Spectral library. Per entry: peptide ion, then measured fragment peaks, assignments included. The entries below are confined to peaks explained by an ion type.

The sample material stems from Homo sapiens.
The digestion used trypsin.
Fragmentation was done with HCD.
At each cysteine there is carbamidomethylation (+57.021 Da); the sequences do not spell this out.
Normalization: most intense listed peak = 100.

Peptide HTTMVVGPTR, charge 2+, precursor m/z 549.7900
110.072 = 100 (H immonium)
112.087 = 3 (R-NH3 immonium)
155.082 = 2 (GP internal)
158.092 = 6 (y1-NH3+)
175.119 = 20 (y1+)
211.119 = 3 (a2+)
221.103 = 10 (b2-H2O+)
239.114 = 24 (b2+)
356.194 = 3 (y3-NH3+)
413.214 = 3 (y4-NH3+)
430.241 = 8 (y4+)
529.313 = 11 (y5+)
540.785 = 36 (precursor-H2O++)
628.374 = 6 (y6+)
759.409 = 10 (y7+)
842.450 = 7 (y8-H2O+)
860.468 = 42 (y8+)
961.510 = 29 (y9+)
Conf.: 99%

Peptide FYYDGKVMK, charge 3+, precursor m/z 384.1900
120.081 = 100 (F immonium)
129.103 = 43 (y1-H2O+)
130.087 = 12 (y1-NH3+)
136.076 = 82 (Y immonium)
147.113 = 13 (y1+)
186.124 = 5 (GK internal)
281.673 = 3 (y5++)
283.144 = 11 (a2+)
377.221 = 5 (y3+)
420.718 = 9 (y7++)
502.251 = 2 (y8++)
562.339 = 5 (y5+)
677.367 = 13 (y6+)
840.424 = 2 (y7+)
Conf.: 99%

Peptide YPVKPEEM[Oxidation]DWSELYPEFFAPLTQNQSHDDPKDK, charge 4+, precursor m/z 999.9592
129.102 = 11 (y1-H2O+)
136.075 = 12 (Y immonium)
159.091 = 13 (W immonium)
199.107 = 8 (PE-CO internal)
226.154 = 5 (KP internal)
227.102 = 20 (PE internal)
233.128 = 4 (a2+)
261.121 = 8 (b2+)
325.221 = 11 (PVK internal)
330.165 = 7 (SEL internal)
360.189 = 9 (b3+)
374.169 = 18 (PEF internal)
469.273 = 5 (y4-H2O+)
487.285 = 68 (y4+)
521.239 = 6 (PEFF internal)
592.271 = 17 (y10++)
602.309 = 9 (y5+)
646.287 = 6 (b10++)
738.683 = 19 (y19+++)
739.016 = 29 (y19+++ 13C)
745.311 = 10 (b12-H2O++)
754.320 = 20 (b12++)
793.036 = 8 (y20+++)
810.863 = 15 (b13++)
811.887 = 29 (y14++)
847.406 = 12 (y15++)
892.397 = 5 (b14++)
892.893 = 6 (b14++ 13C)
920.944 = 15 (y16++)
941.424 = 6 (y8+)
994.481 = 15 (y17++)
1058.992 = 9 (y18++)
1099.009 = 8 (y19-NH3++)
1105.485 = 7 (b9+)
1107.523 = 100 (y19++)
1189.052 = 21 (y20++)
1620.710 = 5 (b13+)
1622.786 = 21 (y14+)
1783.783 = 6 (b14+)
1784.793 = 8 (b14+ 13C)
Conf.: 99%

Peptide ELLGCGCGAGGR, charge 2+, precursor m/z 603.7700
101.071 = 17 (GA-CO internal)
112.087 = 4 (R-NH3 immonium)
129.065 = 4 (GA internal)
133.043 = 16 (C(cam) immonium)
171.113 = 5 (LG internal)
175.119 = 35 (y1+)
215.139 = 62 (a2+)
218.060 = 6 (GC internal)
225.124 = 10 (b2-H2O+)
243.133 = 42 (b2+)
289.162 = 12 (y3+)
331.143 = 5 (LGC internal)
338.209 = 5 (b3-H2O+)
360.199 = 5 (y4+)
397.656 = 10 (y8++)
417.222 = 24 (y5+)
482.709 = 12 (y10++)
577.253 = 14 (y6+)
634.272 = 57 (y7+)
794.302 = 28 (y8+)
851.323 = 100 (y9+)
964.405 = 40 (y10+)
Conf.: 99%